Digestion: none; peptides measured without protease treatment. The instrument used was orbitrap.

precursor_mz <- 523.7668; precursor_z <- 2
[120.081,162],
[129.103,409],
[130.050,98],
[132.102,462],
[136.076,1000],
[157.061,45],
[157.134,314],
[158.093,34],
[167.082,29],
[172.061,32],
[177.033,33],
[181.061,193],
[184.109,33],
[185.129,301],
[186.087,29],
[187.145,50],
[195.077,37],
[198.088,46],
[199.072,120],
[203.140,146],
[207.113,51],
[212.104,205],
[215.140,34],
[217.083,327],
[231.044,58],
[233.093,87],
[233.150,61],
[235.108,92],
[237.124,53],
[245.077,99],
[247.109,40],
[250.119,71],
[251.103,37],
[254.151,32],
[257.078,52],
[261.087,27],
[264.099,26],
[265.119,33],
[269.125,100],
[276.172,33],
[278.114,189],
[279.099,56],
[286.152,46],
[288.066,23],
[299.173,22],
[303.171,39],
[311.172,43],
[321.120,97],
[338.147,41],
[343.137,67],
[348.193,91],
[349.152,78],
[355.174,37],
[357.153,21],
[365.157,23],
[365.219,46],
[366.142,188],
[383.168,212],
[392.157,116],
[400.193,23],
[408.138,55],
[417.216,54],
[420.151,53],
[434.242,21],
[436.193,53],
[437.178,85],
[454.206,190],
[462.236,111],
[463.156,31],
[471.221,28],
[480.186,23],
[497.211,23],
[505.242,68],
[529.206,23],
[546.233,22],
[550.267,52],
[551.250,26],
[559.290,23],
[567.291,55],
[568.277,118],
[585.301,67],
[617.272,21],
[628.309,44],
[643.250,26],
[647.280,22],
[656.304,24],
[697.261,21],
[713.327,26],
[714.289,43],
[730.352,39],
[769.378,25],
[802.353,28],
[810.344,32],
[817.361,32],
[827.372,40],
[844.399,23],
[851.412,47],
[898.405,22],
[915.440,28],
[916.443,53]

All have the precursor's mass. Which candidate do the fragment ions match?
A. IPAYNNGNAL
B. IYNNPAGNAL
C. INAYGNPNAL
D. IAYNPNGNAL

The answer is D.

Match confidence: very high
Fragment ions: y1 at 132.102, y2 at 203.140, y6 at 585.301, b2 at 185.129, b3 at 348.193, b4 at 462.236, b5 at 559.290, b7 at 730.352, b8 at 844.399, b9 at 915.440, y3-H2O at 299.173, y5-NH3 at 471.221, y6-NH3 at 568.277, b6-NH3 at 656.304, b7-NH3 at 713.327, b8-NH3 at 827.372, b9-NH3 at 898.405, a2 at 157.134, a4 at 434.242, int. PNG at 269.125, int. AYN at 349.152, int. NGNA at 357.153, int. NPNG at 383.168, int. PNGNA at 454.206, imm. Y at 136.076